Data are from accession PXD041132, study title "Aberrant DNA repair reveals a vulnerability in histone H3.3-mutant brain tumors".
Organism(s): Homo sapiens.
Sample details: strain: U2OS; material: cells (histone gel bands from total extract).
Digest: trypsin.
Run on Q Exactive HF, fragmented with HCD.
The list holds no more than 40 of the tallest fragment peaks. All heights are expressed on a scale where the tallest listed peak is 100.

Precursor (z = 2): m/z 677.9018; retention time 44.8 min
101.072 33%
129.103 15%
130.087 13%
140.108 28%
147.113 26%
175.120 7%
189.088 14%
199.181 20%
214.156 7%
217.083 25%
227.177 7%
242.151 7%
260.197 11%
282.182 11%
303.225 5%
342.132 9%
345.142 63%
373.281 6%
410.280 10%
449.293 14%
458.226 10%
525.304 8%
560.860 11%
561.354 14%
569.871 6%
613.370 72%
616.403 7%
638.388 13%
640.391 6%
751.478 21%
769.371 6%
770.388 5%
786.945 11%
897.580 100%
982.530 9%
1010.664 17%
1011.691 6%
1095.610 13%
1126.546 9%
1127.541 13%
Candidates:
#1 SEQLPK(prop)KDIIK (confidence 85%)
Elemental formula: C61H107N15O19; Calculated monoisotopic mass: 1353.7868 Da; Mass error: +1.7 ppm; Explained intensity: 74%; Bonds covered: 7 of 10; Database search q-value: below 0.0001; Protein: Peptidyl-prolyl cis-trans isomerase FKBP3 (FKBP3, Q00688); Protein positions: 17-27; Species: Homo sapiens; Neutral mass: 1353.789 Da; Stretches of unproven order: S1-E2, P5-K6, K7-D8
What each peak is: [(101.072, "immonium Q"), (129.103, "y_1-H2O"), (130.087, "y_1-NH3"), (147.113, "y_1"), (189.088, "a_2"), (199.181, "int(II-CO)"), (214.156, "int(QL-CO)"), (217.083, "b_2"), (227.177, "int(II)"), (242.151, "int(QL)"), (260.197, "y_2"), (282.182, "int(PK(prop))"), (345.142, "b_3"), (373.281, "y_3"), (410.280, "int(PK(prop)K)"), (449.293, "y_7 2+"), (458.226, "b_4"), (525.304, "int(PK(prop)KD)"), (560.860, "y_9-H2O 2+"), (561.354, "y_9-NH3 2+"), (569.871, "y_9 2+"), (616.403, "y_5"), (638.388, "int(PK(prop)KDI)"), (751.478, "int(PK(prop)KDII)"), (897.580, "y_7"), (982.530, "b_8"), (1010.664, "y_8"), (1095.610, "b_9")]